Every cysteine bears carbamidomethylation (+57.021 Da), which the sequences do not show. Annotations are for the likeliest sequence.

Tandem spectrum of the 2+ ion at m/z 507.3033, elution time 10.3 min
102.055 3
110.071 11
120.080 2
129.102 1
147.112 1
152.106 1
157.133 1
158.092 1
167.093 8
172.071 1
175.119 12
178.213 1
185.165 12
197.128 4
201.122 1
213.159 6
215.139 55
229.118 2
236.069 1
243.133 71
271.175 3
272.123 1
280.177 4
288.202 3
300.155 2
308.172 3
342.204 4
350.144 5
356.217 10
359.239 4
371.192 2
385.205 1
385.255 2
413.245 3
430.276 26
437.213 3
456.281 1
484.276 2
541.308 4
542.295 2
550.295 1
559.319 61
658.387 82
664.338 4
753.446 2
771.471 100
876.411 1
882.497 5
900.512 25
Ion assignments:
175.119,y1
288.202,y2
359.239,y3
430.276,y4
559.319,y5
658.387,y6
771.471,y7
900.512,y8
243.133,b2
356.217,b3
158.092,y1-NH3
271.175,y2-NH3
413.245,y4-NH3
541.308,y5-H2O
542.295,y5-NH3
882.497,y8-H2O
215.139,a2
185.165,internal IV-CO
201.122,internal VE-CO
213.159,internal IV
229.118,internal VE
272.123,internal EAA
300.155,internal VEA
342.204,internal EIV
371.192,internal VEAA
385.205,internal EAAI
102.055,immonium E
Sequences that fit:
1. LEIVEAAIR (confidence 0.99)
PTMs: none | Formula: C45H80N12O14 | Precursor error: +0.3 ppm | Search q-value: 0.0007 | Stretches of unproven order: none

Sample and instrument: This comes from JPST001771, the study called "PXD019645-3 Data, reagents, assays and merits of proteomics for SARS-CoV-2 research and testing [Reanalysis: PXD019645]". Sample conditions: material: cells. enzyme=trypsin. Analysis was carried out on Orbitrap Fusion Lumos.